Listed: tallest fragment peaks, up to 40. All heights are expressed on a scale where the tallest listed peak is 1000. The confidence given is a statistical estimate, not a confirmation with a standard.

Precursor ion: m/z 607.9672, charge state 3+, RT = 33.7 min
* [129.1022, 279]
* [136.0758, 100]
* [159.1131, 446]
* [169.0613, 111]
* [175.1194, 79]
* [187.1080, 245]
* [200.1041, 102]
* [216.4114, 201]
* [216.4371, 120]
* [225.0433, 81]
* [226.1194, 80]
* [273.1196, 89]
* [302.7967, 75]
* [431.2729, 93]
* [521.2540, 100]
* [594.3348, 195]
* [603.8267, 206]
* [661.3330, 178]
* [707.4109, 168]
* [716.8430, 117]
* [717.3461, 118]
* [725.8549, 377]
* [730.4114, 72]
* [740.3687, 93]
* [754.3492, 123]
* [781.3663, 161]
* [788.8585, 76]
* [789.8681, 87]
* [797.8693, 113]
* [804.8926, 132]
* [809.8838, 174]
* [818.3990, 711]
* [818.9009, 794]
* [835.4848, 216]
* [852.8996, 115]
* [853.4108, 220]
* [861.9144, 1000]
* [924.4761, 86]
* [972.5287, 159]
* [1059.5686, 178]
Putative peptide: VSGQEDFSHQLYQRK (prob. 0.99)
Monoisotopic mass: 1820.8806 Da | Error: -0.4 ppm | Explained intensity: 80% | Bonds covered: 11 of 14 | Protein: Protein angel homolog 1 (Angel1, Q8VCU0) | Residues: 458-472 | Precursor neutral mass: 1820.880 Da | Order taken from the database: G3-Q4, Q13-K15
Annotation:
* [129.1022, 279] y1-H2O
* [136.0758, 100] imm. Y
* [159.1131, 446] a2
* [169.0613, 111] ?
* [175.1194, 79] ?
* [187.1080, 245] b2
* [200.1041, 102] ?
* [216.4114, 201] ?
* [216.4371, 120] ?
* [225.0433, 81] ?
* [226.1194, 80] b3-H2O
* [273.1196, 89] int. SGQ
* [302.7967, 75] ?
* [431.2729, 93] y3
* [521.2540, 100] ?
* [594.3348, 195] y4
* [603.8267, 206] y9^2
* [661.3330, 178] y10^2
* [707.4109, 168] y5
* [716.8430, 117] y11-H2O^2
* [717.3461, 118] y11-NH3^2
* [725.8549, 377] y11^2
* [730.4114, 72] ?
* [740.3687, 93] ?
* [754.3492, 123] ?
* [781.3663, 161] y12-NH3^2
* [788.8585, 76] ?
* [789.8681, 87] ?
* [797.8693, 113] ?
* [804.8926, 132] ?
* [809.8838, 174] y13-NH3^2
* [818.3990, 711] y13^2
* [818.9009, 794] y13^2 13C
* [835.4848, 216] y6
* [852.8996, 115] y14-H2O^2
* [853.4108, 220] y14-NH3^2
* [861.9144, 1000] y14^2
* [924.4761, 86] ?
* [972.5287, 159] y7
* [1059.5686, 178] y8

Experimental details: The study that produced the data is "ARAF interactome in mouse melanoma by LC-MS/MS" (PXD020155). The sample analysed here came from Mus musculus. The proteins were cleaved with trypsin. Acquisition: HCD on Q Exactive HF-X.